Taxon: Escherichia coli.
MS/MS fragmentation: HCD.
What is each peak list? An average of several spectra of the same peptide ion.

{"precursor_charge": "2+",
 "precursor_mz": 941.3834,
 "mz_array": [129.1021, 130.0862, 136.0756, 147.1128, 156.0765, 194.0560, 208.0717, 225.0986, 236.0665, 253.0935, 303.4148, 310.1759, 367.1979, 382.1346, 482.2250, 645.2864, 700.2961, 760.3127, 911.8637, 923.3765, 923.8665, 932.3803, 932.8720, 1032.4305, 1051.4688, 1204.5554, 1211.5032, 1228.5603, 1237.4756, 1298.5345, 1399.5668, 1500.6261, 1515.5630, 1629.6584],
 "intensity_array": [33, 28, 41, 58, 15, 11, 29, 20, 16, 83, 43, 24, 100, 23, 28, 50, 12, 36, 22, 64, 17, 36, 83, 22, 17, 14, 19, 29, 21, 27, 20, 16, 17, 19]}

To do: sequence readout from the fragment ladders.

Charge 2+ and m/z 941.3834 put the neutral mass of the precursor at 1880.752 Da.

y series read C-terminus first; origin at water plus a proton (19.018):
y1 147.1128: +128.0950 = K
y2 310.1759: +163.0631 = Y
y3 367.1979: +57.0220 = G
y4 482.2250: +115.0271 = D
y5 645.2864: +163.0614 = Y
y6 760.3127: +115.0263 = D
y7 923.3765: +163.0638 = Y
y8 1051.4688: +128.0923 = K
y? 1211.5032: +160.0344 = a gap, perhaps C + G
y? 1298.5345: +87.0313 = S
y? 1399.5668: +101.0323 = T
y? 1500.6261: +101.0593 = T
y? 1629.6584: +129.0323 = E
Whole peptide (MH+) minus the last y ion: 252.10 = a gap, perhaps D + H

We read the b series from the N-terminus, starting from a proton (1.007):
b2 253.0935: +252.0862 = a gap, perhaps D + H
b3 382.1346: +129.0411 = E
b? 1237.4756: +855.3410 = residues not identified by this step
b? 1515.5630: +278.0874 = a gap, perhaps D + Y, or M + M(+15.99)
What is left from the last b ion to MH+ less water: 348.19 = residues not identified by this step

So far the sequence reads <gap 252.0862>ETTS<gap 160.0344>KYDYDGYK, with masses in place of the unread parts.

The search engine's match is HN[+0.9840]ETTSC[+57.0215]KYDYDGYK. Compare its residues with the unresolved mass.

Gap 252.0862 -> HN[+0.9840] (252.086)
Gap 160.0344 -> C[+57.0215] (160.031)
Calculated mass 1880.752 Da; observed 1880.752 Da.

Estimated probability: 98%
What each peak is: 147.1128 y1; 310.1759 y2; 367.1979 y3; 482.2250 y4; 645.2864 y5; 760.3127 y6; 923.3765 y7; 1051.4688 y8; 1211.5032 y9; 1298.5345 y10; 1399.5668 y11; 700.2961 y11^2+; 1500.6261 y12; 1629.6584 y13; 253.0935 b2; 382.1346 b3; 1237.4756 b10; 1515.5630 b12; 129.1021 y1-H2O; 130.0862 y1-NH3; 236.0665 b2-NH3; 225.0986 a2; 932.3803 precursor-H2O^2+; 932.8720 precursor-NH3^2+; 136.0756 Imm-Y